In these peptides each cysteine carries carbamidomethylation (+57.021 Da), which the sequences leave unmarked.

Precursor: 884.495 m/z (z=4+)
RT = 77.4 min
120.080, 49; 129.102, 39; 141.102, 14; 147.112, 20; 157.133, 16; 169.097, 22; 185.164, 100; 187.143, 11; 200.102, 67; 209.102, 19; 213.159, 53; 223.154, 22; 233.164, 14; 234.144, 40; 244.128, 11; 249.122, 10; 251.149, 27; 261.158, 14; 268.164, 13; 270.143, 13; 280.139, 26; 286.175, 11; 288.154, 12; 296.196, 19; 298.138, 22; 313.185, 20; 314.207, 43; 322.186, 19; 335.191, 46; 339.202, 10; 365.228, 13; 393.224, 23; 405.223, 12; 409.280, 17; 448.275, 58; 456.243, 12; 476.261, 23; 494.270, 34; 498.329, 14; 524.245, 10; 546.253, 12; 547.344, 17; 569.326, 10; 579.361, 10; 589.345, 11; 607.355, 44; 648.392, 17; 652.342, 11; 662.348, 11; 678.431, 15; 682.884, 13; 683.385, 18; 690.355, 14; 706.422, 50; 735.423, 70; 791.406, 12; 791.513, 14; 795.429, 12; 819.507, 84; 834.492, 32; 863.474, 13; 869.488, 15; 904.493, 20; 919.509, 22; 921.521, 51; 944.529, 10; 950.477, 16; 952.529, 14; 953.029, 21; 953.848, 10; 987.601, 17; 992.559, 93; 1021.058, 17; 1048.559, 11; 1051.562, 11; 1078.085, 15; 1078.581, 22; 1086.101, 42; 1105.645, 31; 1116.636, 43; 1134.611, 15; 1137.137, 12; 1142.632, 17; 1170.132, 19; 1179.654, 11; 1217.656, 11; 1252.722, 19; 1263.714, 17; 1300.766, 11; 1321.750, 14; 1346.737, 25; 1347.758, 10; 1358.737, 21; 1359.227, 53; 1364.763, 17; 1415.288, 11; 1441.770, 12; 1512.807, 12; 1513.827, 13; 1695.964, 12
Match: LVTLAAHLPAEFTPAVHASLDKFLASVSTVLTSK 99%
Formula: C163H264N40O47 | Calculated mass: 3533.9498 Da | Share of listed intensity explained: 74% | Cleavages seen: 24 of 33 | Species: Homo sapiens | Observed mass: 3533.951 Da
Explained peaks:
120.080,Imm-F
129.102,y1-18
141.102,int PA-28
147.112,y1
169.097,int PA
185.164,a2
209.102,int AH
213.159,b2
223.154,int HL-28
233.164,int FL-28
234.144,y2
244.128,int DK
249.122,int FT
251.149,int HL
261.158,int FL
268.164,int PAV
270.143,int TPA
280.139,int AAH
286.175,int TLA
288.154,int VST
296.196,b3-18
298.138,int PAE
314.207,b3
322.186,int AHL
335.191,y3
393.224,int LAAH
405.223,int PAVH
409.280,b4-18
448.275,y4
476.261,int PAVHA
498.329,b5
546.253,int PAEFT
547.344,y5
648.392,y6
678.431,a7
682.884,b13^2+
683.385,b13^2+ iso1
706.422,b7
735.423,y7
791.513,a8
819.507,b8
834.492,y8
904.493,y9-17
921.521,y9
952.529,y18^2+
953.029,y18^2+ iso1
987.601,b10
992.559,y10
1078.085,b21^2+
1078.581,b21^2+ iso1
1086.101,y21^2+
1105.645,y11
1116.636,b11
1252.722,y12
1263.714,b12
1346.737,b13-18
1358.737,y26^2+
1359.227,y26^2+ iso1
1364.763,b13
1415.288,y27^2+
1695.964,y16

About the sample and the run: Organism of origin: Homo sapiens. Recorded for this sample: clinical group: histologically normal; time: fetal; material: heart; extract: basic reversed-phase peptide fractionation; method: basic reversed-phase fractionation, LTQ Orbitrap Elite; fraction: 01. Fragmented using HCD.